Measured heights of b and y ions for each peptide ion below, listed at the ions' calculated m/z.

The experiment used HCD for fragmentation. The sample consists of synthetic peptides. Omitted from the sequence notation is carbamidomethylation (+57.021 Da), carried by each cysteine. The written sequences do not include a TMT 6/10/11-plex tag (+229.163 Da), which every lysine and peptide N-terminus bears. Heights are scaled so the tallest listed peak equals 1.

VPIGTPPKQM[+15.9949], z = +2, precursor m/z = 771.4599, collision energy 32
329.239 : 1.000 <b1>
423.241 : 0.090 <y5^2>
426.291 : 0.030 <b2>
539.375 : 0.090 <b3>
596.397 : 0.050 <b4>
607.344 : 0.110 <y9^2>
624.908 : 0.100 <b8^2>
688.937 : 0.190 <b9^2>
697.445 : 0.250 <b5>
748.422 : 0.050 <y4>
845.475 : 0.350 <y5>
946.523 : 0.030 <y6>
1003.544 : 0.100 <y7>
1116.628 : 0.020 <y8>
1213.681 : 0.540 <y9>

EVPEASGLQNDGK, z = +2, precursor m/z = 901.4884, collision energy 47
359.213 : 1.000 <b1>
376.276 : 0.060 <y1>
433.297 : 0.290 <y2>
458.281 : 0.190 <b2>
548.324 : 0.030 <y3>
555.334 : 0.010 <b3>
662.367 : 0.030 <y4>
684.377 : 0.040 <b4>
755.414 : 0.010 <b5>
790.426 : 0.010 <y5>
899.467 : 0.010 <b7>

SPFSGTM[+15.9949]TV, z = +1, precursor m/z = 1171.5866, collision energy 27
317.202 : 0.490 <b1>
366.169 : 0.020 <y3>
467.217 : 0.010 <y4>
561.323 : 0.420 <b3>
611.271 : 0.070 <y6>
648.355 : 0.400 <b4>
705.377 : 0.200 <b5>
758.339 : 0.020 <y7>
806.425 : 0.410 <b6>
855.392 : 1.000 <y8>
953.460 : 0.250 <b7>
1054.508 : 0.230 <b8>

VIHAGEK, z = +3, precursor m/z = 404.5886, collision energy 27
281.674 : 0.010 <y3^2>
290.194 : 1.000 <b3^2>
317.192 : 0.050 <y4^2>
325.713 : 0.220 <b4^2>
329.239 : 0.090 <b1>
354.224 : 0.120 <b5^2>
376.276 : 0.240 <y1>
385.722 : 0.050 <y5^2>
418.745 : 0.070 <b6^2>
442.323 : 0.600 <b2>
505.318 : 0.150 <y2>
562.340 : 0.630 <y3>
579.382 : 0.180 <b3>
633.377 : 0.430 <y4>

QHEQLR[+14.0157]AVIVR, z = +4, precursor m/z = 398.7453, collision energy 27
175.119 : 0.100 <y1>
248.147 : 0.320 <b2^2>
274.187 : 0.050 <y2>
312.669 : 0.210 <b3^2>
345.868 : 0.020 <b6^3>
358.229 : 0.310 <b1>
364.250 : 0.060 <y6^2>
366.565 : 0.020 <y9^3>
369.547 : 0.020 <b7^3>
376.698 : 0.070 <b4^2>
387.271 : 0.150 <y3>
402.570 : 0.080 <b8^3>
412.251 : 0.140 <y10^3>
420.793 : 0.210 <y7^2>
440.265 : 0.040 <b9^3>
473.287 : 0.010 <b10^3>
484.822 : 0.780 <y8^2>
486.340 : 0.050 <y4>
495.288 : 0.240 <b2>
549.343 : 1.000 <y9^2>
553.817 : 0.010 <b7^2>
557.377 : 0.050 <y5>
603.351 : 0.060 <b8^2>
617.873 : 0.060 <y10^2>
624.330 : 0.020 <b3>
659.893 : 0.070 <b9^2>

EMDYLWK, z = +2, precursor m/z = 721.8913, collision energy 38
359.213 : 0.420 <b1>
376.276 : 0.540 <y1>
490.253 : 0.140 <b2>
562.355 : 0.530 <y2>
605.280 : 1.000 <b3>
675.439 : 0.190 <y3>
768.344 : 0.410 <b4>
838.502 : 0.340 <y4>
881.428 : 0.390 <b5>
953.529 : 0.090 <y5>
1067.507 : 0.110 <b6>
1084.570 : 0.110 <y6>

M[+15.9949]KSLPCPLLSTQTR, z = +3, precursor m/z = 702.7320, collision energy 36
175.119 : 0.180 <y1>
276.167 : 0.040 <y2>
367.735 : 0.020 <b2^2>
377.206 : 0.010 <b1>
404.225 : 0.030 <y3>
411.251 : 0.200 <b3^2>
458.267 : 0.070 <y8^2>
467.793 : 0.440 <b4^2>
505.273 : 0.060 <y4>
516.320 : 0.020 <b5^2>
538.282 : 0.030 <y9^2>
586.808 : 0.080 <y10^2>
592.305 : 0.320 <y5>
596.335 : 0.300 <b6^2>
644.862 : 0.020 <b7^2>
701.404 : 0.140 <b8^2>
705.389 : 0.350 <y6>
757.946 : 0.050 <b9^2>
801.462 : 0.030 <b10^2>
818.473 : 0.140 <y7>
821.496 : 0.040 <b3>
865.495 : 0.150 <y13^2>
915.526 : 1.000 <y8>
934.580 : 0.090 <b4>
1075.556 : 0.190 <y9>
1172.609 : 0.880 <y10>
1191.663 : 0.020 <b6>
1285.693 : 0.070 <y11>
1372.725 : 0.060 <y12>

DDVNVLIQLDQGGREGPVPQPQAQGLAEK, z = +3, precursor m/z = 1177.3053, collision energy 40
345.197 : 0.250 <b1>
376.276 : 0.450 <y1>
460.224 : 1.000 <b2>
505.318 : 0.200 <y2>
559.292 : 0.270 <b3>
576.355 : 0.260 <y3>
585.838 : 0.030 <y9^2>
673.335 : 0.890 <b4>
689.440 : 0.070 <y4>
698.393 : 0.010 <y11^2>
746.461 : 0.260 <y5>
772.404 : 0.640 <b5>
874.520 : 0.120 <y6>
876.976 : 0.030 <b14^2>
885.488 : 0.570 <b6>
941.497 : 0.030 <b15^2>
945.557 : 0.140 <y7>
970.008 : 0.040 <b16^2>
996.047 : 0.020 <y17^2>
998.572 : 0.270 <b7>
1018.534 : 0.020 <b17^2>
1024.558 : 0.030 <y18^2>
1068.068 : 0.050 <b18^2>
1073.615 : 0.030 <y8>
1088.587 : 0.140 <y19^2>
1126.631 : 0.100 <b8>
1170.668 : 0.320 <y9>
1180.624 : 0.020 <b20^2>
1239.715 : 0.030 <b9>
1266.672 : 0.040 <y22^2>
1323.214 : 0.030 <y23^2>
1354.742 : 0.080 <b10>
1379.756 : 0.020 <y24^2>
1395.779 : 0.110 <y11>